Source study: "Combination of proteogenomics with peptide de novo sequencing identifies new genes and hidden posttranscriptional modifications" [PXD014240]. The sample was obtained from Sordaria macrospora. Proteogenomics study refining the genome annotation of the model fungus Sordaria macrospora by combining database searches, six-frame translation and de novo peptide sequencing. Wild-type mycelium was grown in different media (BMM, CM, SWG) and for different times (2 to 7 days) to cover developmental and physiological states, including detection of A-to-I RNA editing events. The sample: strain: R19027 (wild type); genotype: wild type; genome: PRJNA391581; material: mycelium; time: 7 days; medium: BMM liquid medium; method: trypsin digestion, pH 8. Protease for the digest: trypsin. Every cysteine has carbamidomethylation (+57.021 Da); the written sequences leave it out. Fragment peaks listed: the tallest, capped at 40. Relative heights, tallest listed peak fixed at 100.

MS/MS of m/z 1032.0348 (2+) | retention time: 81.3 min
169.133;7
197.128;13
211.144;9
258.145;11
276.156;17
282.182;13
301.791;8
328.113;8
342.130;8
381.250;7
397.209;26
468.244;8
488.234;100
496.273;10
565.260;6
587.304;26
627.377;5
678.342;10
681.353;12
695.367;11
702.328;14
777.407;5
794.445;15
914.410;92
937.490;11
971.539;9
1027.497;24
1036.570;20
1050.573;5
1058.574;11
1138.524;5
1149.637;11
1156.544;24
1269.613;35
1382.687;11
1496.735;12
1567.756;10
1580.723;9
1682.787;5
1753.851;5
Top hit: VPLADANLLEIPDDVPDEK (99%)
Chemical formula: C91H147N21O33
Calculated monoisotopic mass: 2062.0470 Da
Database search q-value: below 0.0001
Protein: Alcohol dehydrogenase-like N-terminal domain-containing protein (SMACR_05859, A0A8S8ZFX1)
Location: 183-201
Order not fixed by the main ion series: V1-P2, P12-D13, P16-D17, E18-K19
Peaks accounted for:
169.133;7 (a2)
197.128;13 (b2)
211.144;9 (internal-PL)
258.145;11 (y2-H2O)
276.156;17 (y2)
282.182;13 (internal-PLA)
301.791;8 (unknown)
328.113;8 (internal-PDD)
342.130;8 (internal-PDE)
381.250;7 (b4)
397.209;26 (internal-PLAD)
468.244;8 (internal-PLADA)
488.234;100 (y4)
496.273;10 (b5)
565.260;6 (unknown)
587.304;26 (y5)
627.377;5 (unknown)
678.342;10 (unknown)
681.353;12 (b7)
695.367;11 (unknown)
702.328;14 (y6)
777.407;5 (b8-NH3)
794.445;15 (b8)
914.410;92 (y8)
937.490;11 (unknown)
971.539;9 (unknown)
1027.497;24 (y9)
1036.570;20 (b10)
1050.573;5 (unknown)
1058.574;11 (unknown)
1138.524;5 (y10-H2O)
1149.637;11 (b11)
1156.544;24 (y10)
1269.613;35 (y11)
1382.687;11 (y12)
1496.735;12 (y13)
1567.756;10 (y14)
1580.723;9 (unknown)
1682.787;5 (y15)
1753.851;5 (y16)